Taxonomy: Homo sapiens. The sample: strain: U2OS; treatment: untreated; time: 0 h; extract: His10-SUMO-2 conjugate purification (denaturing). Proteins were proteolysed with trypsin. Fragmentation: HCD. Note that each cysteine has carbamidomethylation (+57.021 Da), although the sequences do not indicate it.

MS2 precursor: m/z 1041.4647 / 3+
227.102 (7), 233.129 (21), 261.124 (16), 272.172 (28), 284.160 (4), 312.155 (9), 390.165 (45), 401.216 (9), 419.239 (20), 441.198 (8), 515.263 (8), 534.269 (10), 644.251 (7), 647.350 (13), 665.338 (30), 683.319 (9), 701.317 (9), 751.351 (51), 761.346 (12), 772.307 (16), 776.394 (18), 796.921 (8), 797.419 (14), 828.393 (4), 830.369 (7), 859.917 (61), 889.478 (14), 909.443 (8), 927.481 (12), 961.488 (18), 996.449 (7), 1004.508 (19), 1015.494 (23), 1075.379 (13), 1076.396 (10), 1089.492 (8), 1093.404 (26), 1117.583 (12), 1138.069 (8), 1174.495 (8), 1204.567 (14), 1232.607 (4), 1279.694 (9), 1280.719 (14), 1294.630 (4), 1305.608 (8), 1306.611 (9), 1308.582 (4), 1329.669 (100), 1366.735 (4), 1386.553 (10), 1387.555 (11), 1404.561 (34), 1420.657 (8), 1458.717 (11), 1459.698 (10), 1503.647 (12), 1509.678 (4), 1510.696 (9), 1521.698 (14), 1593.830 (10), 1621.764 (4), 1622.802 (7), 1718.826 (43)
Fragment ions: 272.172 (y2) | 419.239 (y3) | 534.269 (y4) | 647.350 (y5) | 776.394 (y6) | 889.478 (y7) | 1004.508 (y8) | 1117.583 (y9) | 1232.607 (y10) | 1329.669 (y11) | 665.338 (y11^2) | 1458.717 (y12) | 1621.764 (y13) | 1718.826 (y14) | 859.917 (y14^2) | 909.443 (y15^2) | 1015.494 (y17^2) | 644.251 (b6) | 772.307 (b7) | 1093.404 (b10) | 1404.561 (b13) | 1076.396 (b10-17) | 1386.553 (b13-18) | 227.102 (internal-PE) | 233.129 (internal-PY-28) | 261.124 (internal-PY) | 312.155 (internal-PDV) | 390.165 (internal-PYE) | 441.198 (internal-PDLD) | 701.317 (internal-PDVPYE) | 1387.555 (b13-18+i)
Best candidate: NSDPETQSSM(ox)PDVPYEPDLDIEIDFPR
Certainty: 0.99
Formula: C134H200N32O52S; Calculated mass: 3121.3710 Da; Mass error: +0.4 ppm; Explained intensity: 66%; Protein match: Zinc finger MYM-type protein 2 (ZMYM2, Q9UBW7); Organism: Homo sapiens; Stretches of unproven order: N1-T6, S8-M10, P11-D12, P26-R27